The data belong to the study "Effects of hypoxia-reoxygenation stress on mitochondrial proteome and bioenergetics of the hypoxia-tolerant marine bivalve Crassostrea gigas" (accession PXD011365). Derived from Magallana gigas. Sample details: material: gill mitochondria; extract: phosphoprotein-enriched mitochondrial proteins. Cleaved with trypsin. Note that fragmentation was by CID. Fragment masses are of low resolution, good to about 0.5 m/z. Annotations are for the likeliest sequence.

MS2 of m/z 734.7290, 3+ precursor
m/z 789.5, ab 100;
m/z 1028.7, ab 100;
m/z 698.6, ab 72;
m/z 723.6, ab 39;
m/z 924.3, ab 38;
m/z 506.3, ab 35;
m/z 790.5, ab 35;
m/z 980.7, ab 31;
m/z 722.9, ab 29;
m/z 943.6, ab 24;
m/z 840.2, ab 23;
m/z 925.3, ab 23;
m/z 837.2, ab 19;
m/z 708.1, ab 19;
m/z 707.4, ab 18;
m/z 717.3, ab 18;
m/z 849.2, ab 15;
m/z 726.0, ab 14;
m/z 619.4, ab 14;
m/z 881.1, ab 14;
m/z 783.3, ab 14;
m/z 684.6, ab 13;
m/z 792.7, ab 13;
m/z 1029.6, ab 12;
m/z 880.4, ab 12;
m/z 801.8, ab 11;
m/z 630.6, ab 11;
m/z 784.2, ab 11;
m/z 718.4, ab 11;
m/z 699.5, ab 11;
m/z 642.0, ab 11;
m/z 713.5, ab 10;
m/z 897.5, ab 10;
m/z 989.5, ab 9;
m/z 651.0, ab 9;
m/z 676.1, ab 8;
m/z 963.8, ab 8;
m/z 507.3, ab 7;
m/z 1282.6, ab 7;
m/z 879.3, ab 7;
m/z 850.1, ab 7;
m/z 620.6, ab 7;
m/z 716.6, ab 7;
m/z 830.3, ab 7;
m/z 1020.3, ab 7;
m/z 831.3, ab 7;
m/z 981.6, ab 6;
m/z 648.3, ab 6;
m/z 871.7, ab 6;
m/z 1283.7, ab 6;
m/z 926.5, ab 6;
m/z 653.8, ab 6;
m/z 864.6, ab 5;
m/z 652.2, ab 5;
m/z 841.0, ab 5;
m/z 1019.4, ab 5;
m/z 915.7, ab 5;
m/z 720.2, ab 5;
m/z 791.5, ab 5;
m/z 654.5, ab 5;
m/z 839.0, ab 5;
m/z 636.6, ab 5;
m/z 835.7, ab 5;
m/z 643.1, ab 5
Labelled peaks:
y4 506.3
y5 +I 619.4
y7 +GL 789.5
y11^2 630.6
y14^2 +ENV 801.8
y15^2 +A 837.2
y16^2 +S 880.4
y17^2 +S 924.3
y18^2 +L 980.7
b9 943.6
b12^2 +KDN 651.0
b13^2 +I 707.4
b16^2 +GLI 849.2
b17^2 +P 897.5
b19^2 +FD 1028.7
b12-18^2 642.0
b13-18^2 698.6
b16-18^2 840.2
b15^2 or y14-18^2 792.7
y4+i 507.3
y5+i 620.6
y7+i 790.5
Interpretation: ELLSSAENVKDNIGLIPFDK
Certainty: very high, 99%
Not ruled out: none
Mods: none | Formula: C98H160N24O33 | Monoisotopic mass: 2201.1580 Da | Cleavages seen: 12 of 19 | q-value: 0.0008 | Protein: AIG1-type G domain-containing protein (A0A8W8NYC4) | Taxon: Magallana gigas | Precursor neutral mass: 2201.165 Da | Residues whose order the peaks leave open: E1-L2, E7-V9, K10-N12, G14-L15, F18-D19